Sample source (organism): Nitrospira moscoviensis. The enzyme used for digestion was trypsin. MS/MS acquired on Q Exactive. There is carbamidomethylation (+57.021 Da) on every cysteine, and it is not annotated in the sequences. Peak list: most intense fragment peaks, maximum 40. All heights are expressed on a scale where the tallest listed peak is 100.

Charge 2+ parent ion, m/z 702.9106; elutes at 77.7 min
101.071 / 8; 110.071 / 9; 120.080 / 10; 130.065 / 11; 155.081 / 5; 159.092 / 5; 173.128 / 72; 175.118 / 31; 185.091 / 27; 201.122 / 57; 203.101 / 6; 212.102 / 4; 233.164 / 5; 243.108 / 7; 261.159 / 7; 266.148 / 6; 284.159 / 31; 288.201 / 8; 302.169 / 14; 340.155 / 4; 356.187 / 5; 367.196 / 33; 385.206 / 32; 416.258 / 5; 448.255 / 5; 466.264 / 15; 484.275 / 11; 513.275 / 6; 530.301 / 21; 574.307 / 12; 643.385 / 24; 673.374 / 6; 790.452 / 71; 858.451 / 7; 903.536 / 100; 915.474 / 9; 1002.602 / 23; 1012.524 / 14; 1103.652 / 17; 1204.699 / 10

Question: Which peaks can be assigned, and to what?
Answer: y1 +R 175.118 | y2 +I 288.201 | y3 +Q 416.258 | y4 +N 530.301 | y5 +I 643.385 | y6 +F 790.452 | y7 +I 903.536 | y8 +V 1002.602 | y9 +T 1103.652 | y10 +T 1204.699 | b2 +SL 201.122 | b3 +T 302.169 | y4-NH3 513.275 | b3-H2O 284.159 | b4-H2O 385.206 | b5-H2O 484.275 | a2 173.128 | internal TT-H2O 185.091 | internal TT 203.101 | internal IF-CO 233.164 | internal NQ 243.108 | internal IF 261.159 | Q immonium 101.071 | F immonium 120.080

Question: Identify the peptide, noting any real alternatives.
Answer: SLTTVIFINQIR
Confidence in the match: confident, 99%

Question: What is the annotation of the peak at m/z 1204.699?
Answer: The ion y10 gives the peak at m/z 1204.699; it corresponds to the last 10 residues (TTVIFINQIR), charge 1+.